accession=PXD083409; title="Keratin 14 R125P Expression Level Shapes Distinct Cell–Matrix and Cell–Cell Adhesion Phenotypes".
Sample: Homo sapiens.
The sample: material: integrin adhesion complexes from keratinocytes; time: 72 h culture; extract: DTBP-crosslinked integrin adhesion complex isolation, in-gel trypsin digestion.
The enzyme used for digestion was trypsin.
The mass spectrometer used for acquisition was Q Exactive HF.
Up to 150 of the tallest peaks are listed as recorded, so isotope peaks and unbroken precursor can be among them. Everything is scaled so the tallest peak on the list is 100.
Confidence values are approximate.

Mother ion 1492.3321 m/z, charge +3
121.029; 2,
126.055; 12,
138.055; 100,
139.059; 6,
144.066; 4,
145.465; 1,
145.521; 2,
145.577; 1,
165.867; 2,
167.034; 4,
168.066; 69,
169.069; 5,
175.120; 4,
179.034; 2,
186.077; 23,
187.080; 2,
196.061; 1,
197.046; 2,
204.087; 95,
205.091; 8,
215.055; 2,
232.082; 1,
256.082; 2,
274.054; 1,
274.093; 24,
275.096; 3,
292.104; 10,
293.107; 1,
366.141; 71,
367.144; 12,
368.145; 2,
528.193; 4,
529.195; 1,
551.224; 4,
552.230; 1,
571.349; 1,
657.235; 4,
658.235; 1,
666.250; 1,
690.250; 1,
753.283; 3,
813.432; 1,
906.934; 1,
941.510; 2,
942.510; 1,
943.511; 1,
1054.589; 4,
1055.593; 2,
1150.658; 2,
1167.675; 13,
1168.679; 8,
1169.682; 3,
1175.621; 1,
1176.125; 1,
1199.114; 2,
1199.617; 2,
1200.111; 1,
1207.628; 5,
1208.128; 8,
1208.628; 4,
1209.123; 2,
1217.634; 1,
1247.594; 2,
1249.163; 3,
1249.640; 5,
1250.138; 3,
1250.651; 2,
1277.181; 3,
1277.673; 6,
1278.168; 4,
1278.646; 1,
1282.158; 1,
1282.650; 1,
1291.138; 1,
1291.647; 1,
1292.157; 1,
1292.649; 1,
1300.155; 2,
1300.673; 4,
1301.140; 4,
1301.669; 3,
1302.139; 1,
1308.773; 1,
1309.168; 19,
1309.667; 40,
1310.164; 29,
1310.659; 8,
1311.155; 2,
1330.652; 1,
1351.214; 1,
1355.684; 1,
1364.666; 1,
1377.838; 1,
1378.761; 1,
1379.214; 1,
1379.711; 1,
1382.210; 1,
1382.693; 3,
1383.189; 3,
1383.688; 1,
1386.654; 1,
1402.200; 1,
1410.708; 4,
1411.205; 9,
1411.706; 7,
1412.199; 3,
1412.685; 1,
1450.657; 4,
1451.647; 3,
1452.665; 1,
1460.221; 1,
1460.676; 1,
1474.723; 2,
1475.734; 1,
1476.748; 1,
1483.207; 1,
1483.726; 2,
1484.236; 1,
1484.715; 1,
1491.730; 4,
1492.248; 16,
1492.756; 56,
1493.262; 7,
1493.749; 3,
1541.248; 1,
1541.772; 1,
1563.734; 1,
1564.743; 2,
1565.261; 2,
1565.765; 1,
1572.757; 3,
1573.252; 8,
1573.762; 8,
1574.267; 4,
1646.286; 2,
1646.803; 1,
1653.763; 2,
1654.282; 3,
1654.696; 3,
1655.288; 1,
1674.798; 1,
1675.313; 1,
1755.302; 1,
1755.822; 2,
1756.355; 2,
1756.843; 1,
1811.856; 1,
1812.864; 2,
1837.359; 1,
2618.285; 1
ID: KIESINQQLLPLGN(+2059.73)ISDNM(+15.99)DR via the M+1 peak [90%]
Molecular formula: C180H301N35O93S
Calculated monoisotopic mass: 4472.9621 Da
Share of listed intensity explained: 72%
Cleavages seen: 8 of 20
Species: Homo sapiens
Order taken from the database: K1-I5, N6-Q8, P11-I15, S16-D17, N18-M19
Annotated peaks: 138.055: ox HexNAc fragment, 139.059: ox HexNAc fragment isotope, 144.066: ox HexNAc fragment, 145.577: y2 2+, 168.066: ox HexNAc-2H2O, 169.069: ox HexNAc-2H2O isotope, 175.120: y1, 186.077: ox HexNAc-H2O, 187.080: ox HexNAc-H2O isotope, 204.087: ox HexNAc, 205.091: ox HexNAc isotope, 274.093: ox NeuAc-H2O, 275.096: ox NeuAc-H2O isotope, 292.104: ox NeuAc, 293.107: ox NeuAc isotope, 366.141: ox HexHexNAc, 367.144: ox HexHexNAc isotope, 368.145: ox HexHexNAc 2nd isotope, 528.193: ox Hex2HexNAc, 529.195: ox Hex2HexNAc isotope, 551.224: y4, 552.230: y4 isotope, 571.349: b5, 657.235: ox HexHexNAcNeuAc, 658.235: ox HexHexNAcNeuAc isotope, 753.283: y6, 941.510: b8, 942.510: b8 isotope, 943.511: b8 2nd isotope, 1054.589: b9, 1055.593: b9 isotope, 1150.658: b10-NH3, 1167.675: b10, 1168.679: b10 isotope, 1169.682: b10 2nd isotope, 1207.628: Y0 2+, 1208.128: Y0 2+ isotope, 1208.628: Y0 2+ 2nd isotope, 1209.123: Y0 2+ 3rd isotope, 1309.168: Y1 2+, 1309.667: Y1 2+ isotope, 1310.164: Y1 2+ 2nd isotope, 1310.659: Y1 2+ 3rd isotope, 1410.708: Y2 2+, 1411.205: Y2 2+ isotope, 1411.706: Y2 2+ 2nd isotope, 1412.199: Y2 2+ 3rd isotope, 1483.726: Y2+Fuc 2+, 1484.236: Y2+Fuc 2+ isotope, 1572.757: Y4 2+, 1573.252: Y4 2+ isotope, 1573.762: Y4 2+ 2nd isotope, 1574.267: Y4 2+ 3rd isotope, 1653.763: Y5 2+